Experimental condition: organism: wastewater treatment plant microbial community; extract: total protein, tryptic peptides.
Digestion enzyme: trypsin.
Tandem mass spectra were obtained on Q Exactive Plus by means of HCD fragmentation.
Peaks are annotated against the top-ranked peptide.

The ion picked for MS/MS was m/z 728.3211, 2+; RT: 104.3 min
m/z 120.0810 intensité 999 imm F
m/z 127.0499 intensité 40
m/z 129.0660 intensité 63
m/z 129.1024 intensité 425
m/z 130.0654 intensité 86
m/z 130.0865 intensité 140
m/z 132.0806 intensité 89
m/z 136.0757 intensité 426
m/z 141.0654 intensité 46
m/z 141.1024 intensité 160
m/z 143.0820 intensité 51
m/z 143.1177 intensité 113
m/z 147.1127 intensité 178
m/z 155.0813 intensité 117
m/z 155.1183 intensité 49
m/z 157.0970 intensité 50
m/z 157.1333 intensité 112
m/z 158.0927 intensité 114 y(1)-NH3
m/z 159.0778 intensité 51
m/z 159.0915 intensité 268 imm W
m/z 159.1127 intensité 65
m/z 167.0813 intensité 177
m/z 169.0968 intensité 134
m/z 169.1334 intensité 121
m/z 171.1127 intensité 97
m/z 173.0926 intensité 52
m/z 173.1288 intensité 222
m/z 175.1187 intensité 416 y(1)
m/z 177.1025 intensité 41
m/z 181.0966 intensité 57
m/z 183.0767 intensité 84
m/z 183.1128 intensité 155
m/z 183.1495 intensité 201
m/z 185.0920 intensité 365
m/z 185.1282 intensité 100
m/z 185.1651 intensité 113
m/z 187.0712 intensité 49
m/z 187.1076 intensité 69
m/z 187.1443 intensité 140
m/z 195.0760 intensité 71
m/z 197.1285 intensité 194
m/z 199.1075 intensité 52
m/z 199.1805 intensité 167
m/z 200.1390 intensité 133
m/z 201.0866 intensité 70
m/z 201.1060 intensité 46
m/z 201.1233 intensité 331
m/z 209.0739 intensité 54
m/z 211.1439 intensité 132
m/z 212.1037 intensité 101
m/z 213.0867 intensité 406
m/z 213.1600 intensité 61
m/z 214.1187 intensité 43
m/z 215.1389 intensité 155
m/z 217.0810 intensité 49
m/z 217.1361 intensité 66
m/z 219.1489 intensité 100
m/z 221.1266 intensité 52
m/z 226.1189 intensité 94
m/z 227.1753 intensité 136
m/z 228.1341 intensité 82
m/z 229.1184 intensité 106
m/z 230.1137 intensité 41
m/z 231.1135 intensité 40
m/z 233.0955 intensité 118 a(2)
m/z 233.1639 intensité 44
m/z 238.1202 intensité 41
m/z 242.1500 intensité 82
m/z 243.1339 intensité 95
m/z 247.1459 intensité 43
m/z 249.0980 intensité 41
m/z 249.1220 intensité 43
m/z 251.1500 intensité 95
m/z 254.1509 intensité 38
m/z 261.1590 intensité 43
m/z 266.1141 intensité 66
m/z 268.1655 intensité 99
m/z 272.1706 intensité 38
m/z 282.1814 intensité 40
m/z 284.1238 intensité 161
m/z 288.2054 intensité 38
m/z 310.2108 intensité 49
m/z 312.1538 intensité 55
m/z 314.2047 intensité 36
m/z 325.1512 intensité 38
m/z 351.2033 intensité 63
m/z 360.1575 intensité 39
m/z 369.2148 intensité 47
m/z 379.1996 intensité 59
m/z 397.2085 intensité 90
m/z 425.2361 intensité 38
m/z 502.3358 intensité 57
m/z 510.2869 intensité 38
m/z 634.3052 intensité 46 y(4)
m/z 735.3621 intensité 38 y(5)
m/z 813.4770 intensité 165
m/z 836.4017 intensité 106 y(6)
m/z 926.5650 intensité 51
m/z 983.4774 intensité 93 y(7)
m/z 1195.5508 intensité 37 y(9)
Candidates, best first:
#1 EMPDFTTSWWR (prob. 98%)
PTMs: none | Formula: C67H90N16O19S | Calculated monoisotopic mass: 1454.6289 Da | Explained intensity: 20% | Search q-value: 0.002 | Order not shown by the fragments: E1-M2, P3-D4, S8-W10